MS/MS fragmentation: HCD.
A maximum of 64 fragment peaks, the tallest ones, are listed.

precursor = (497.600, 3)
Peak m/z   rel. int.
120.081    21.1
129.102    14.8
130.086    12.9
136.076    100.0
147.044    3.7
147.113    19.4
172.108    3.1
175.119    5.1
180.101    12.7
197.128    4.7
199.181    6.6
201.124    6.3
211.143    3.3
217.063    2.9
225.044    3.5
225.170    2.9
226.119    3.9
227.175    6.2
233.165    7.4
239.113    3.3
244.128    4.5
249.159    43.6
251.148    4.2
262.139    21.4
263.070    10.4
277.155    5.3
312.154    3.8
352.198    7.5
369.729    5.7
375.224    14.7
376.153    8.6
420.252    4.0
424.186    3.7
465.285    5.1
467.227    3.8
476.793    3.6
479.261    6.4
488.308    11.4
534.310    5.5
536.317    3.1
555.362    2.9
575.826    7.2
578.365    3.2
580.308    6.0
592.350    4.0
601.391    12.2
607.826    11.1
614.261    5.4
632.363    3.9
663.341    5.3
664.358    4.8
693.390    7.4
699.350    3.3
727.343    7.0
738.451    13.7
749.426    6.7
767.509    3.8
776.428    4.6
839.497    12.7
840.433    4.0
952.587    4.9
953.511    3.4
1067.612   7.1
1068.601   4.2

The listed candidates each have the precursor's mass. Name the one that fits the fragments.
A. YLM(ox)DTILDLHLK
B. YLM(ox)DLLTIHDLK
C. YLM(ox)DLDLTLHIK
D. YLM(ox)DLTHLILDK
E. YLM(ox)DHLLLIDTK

D

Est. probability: 99%
Peak assignments: 129.102 = y1-H2O, 130.086 = y1-NH3, 136.076 = imm. Y, 147.113 = y1, 199.181 = internal LI-CO, 227.175 = internal LI, 239.113 = internal TH, 244.128 = y2-H2O, 249.159 = a2, 251.148 = internal HL, 262.139 = y2, 263.070 = internal M(ox)D, 277.155 = b2, 352.198 = internal LTH, 369.729 = y6++, 375.224 = y3, 376.153 = internal LM(ox)D, 420.252 = y7++, 424.186 = b3, 465.285 = internal LTHL, 467.227 = internal DLTH, 476.793 = y8++, 488.308 = y4, 534.310 = y9++, 575.826 = y10-CH4SO++, 601.391 = y5, 607.826 = y10++, 664.358 = y11++, 738.451 = y6, 839.497 = y7, 952.587 = y8, 1067.612 = y9